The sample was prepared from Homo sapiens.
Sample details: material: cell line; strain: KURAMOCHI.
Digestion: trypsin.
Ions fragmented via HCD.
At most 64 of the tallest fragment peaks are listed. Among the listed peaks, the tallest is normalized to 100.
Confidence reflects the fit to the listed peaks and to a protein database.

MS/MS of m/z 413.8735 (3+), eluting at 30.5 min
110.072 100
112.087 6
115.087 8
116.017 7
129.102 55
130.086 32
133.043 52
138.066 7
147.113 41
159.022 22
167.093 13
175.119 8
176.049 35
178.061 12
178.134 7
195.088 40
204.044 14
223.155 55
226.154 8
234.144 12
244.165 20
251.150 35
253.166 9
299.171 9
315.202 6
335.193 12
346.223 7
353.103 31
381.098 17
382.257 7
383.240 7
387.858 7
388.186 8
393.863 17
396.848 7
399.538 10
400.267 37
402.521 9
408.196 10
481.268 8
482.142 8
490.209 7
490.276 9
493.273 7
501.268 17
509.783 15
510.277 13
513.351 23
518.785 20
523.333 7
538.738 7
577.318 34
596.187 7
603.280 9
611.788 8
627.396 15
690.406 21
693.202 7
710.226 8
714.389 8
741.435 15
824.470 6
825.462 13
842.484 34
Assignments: 147.113 y1 +K; 244.165 y2 +P; 400.267 y3 +R; 513.351 y4 +L; 627.396 y5 +N; 741.435 y6 +N; 842.484 y7 +T; 490.276 y8 2+ +H; 518.785 y9 2+ +G; 204.044 b1 +[+43.0058]-C[+57.0215]; 129.102 y1-H2O; 130.086 y1-NH3; 226.154 y2-H2O; 382.257 y3-H2O; 383.240 y3-NH3; 824.470 y7-H2O; 825.462 y7-NH3; 481.268 y8-H2O 2+; 509.783 y9-H2O 2+; 510.277 y9-NH3 2+; 596.187 b5-NH3; 710.226 b6-NH3; 490.209 b8-NH3 2+; 538.738 b9-NH3 2+; 176.049 a1; 408.196 p-NH3 3+; 167.093 GH-CO internal; 195.088 GH internal; 110.072 imm. H; 112.087 imm. R-NH3; 133.043 imm. C(cam)
Call: [+43.0058]-C[+57.0215]GHTNNLRPK
Probability correct: 0.99
Alternative assignments: none
Modified residues: carbamylation on the N-terminus and carbamidomethylation on C1
Calculated mass: 1238.5938 Da
Error: +3.9 ppm
Intensity explained: 60%
Cleavages seen: 9 of 9
Protein: Ubiquitin-ribosomal protein eL40 fusion protein (UBA52, P62987)
Species: Homo sapiens
Neutral mass: 1238.599 Da
Residues the ladder does not order: none